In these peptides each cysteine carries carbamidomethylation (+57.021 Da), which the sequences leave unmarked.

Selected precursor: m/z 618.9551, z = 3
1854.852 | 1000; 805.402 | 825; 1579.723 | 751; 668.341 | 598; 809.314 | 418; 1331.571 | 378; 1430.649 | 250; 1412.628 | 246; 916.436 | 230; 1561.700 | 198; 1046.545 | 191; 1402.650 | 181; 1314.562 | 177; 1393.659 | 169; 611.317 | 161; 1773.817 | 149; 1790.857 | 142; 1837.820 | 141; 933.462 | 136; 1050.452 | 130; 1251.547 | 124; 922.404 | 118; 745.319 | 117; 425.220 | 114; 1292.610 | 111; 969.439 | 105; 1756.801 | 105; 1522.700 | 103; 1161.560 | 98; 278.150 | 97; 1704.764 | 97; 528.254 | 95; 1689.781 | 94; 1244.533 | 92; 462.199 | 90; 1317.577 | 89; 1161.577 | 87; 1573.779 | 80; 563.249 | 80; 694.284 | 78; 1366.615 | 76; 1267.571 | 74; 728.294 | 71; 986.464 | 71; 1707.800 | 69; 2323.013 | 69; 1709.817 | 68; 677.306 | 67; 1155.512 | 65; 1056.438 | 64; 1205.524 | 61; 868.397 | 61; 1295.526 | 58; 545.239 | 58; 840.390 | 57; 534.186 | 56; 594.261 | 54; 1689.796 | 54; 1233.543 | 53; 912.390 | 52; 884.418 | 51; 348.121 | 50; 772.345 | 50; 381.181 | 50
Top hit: M(+15.99)KGETMDLQHGSVFMK 99%
Monoisotopic mass: 1853.8474 Da; Precursor mass error: -2.1 ppm; Intensity explained: 76%; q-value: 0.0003; From protein: L-lactate dehydrogenase (Ldhal6b, Q8BVP2); Protein's organism: Mus musculus
Fragment matches:
278.150 y2
348.121 int(TMD)
425.220 y3
462.199 b4
545.239 b5-18
563.249 b5
594.261 b10^2
611.317 y5
668.341 y6
694.284 b6
745.319 b7-64
805.402 y7
809.314 b7
916.436 y8-17
922.404 b8
933.462 y8
986.464 b9-64
1046.545 y9
1050.452 b9
1161.577 y10
1244.533 b11
1267.571 b12-64
1292.610 y11
1314.562 b12-17
1331.571 b12
1393.659 y12
1402.650 a13
1412.628 b13-18
1430.649 b13
1522.700 y13
1561.700 y14-18
1579.723 y14
1689.796 y15-18
1707.800 y15
1854.852 p

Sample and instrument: The analysed material came from Mus musculus. Enzyme used for proteolysis: trypsin. Spectrometer: timsTOF Pro. Note that fragments of known charge are reported as if singly charged.